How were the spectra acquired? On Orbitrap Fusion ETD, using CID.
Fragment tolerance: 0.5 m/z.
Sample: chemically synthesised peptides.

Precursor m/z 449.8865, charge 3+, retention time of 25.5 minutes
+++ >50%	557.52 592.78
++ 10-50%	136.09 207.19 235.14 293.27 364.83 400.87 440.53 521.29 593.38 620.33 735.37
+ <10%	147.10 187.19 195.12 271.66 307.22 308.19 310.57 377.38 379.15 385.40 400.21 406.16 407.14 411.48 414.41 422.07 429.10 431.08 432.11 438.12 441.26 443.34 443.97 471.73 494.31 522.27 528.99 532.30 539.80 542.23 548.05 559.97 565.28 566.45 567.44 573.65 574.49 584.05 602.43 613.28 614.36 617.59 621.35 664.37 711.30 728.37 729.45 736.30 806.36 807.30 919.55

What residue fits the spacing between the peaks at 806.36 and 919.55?
Here the gap is 113.19, a match for leucine or isoleucine (L/I) with its residue mass of 113.08.

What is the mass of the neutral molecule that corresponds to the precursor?
Taking the proton mass 1.00728 off the m/z and then multiplying by 3 gives 1346.638 Da.

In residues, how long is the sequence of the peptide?
Peptide length = 12 residues.

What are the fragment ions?
- Y immonium, 136.09
- y1, 147.10
- a2, 207.19
- b2, 235.14
- b6^2, 307.22
- b7^2, 364.83
- y3, 406.16
- b8^2, 414.41
- prec-H2O^3, 443.97
- b9^2, 471.73
- y4, 521.29
- y4 isotope, 522.27
- b5, 542.23
- y10^2, 557.52
- y11^2, 592.78
- b6, 613.28
- y5, 620.33
- y5 isotope, 621.35
- b7, 728.37
- b7 isotope, 729.45
- y6, 735.37
- y6 isotope, 736.30
- y7, 806.36
- y7 isotope, 807.30
- y8, 919.55

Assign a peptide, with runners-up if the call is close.
YAGHLADVDC[+57.0215]VK
Assignment confidence: secure

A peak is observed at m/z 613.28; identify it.
m/z 613.28, ion b6, the first 6 residues (YAGHLA), charge 1+.

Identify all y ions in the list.
y1, y3, y4, y5, y6, y7, y8, y10 and y11.

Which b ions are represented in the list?
b2, b5, b6, b7, b8 and b9.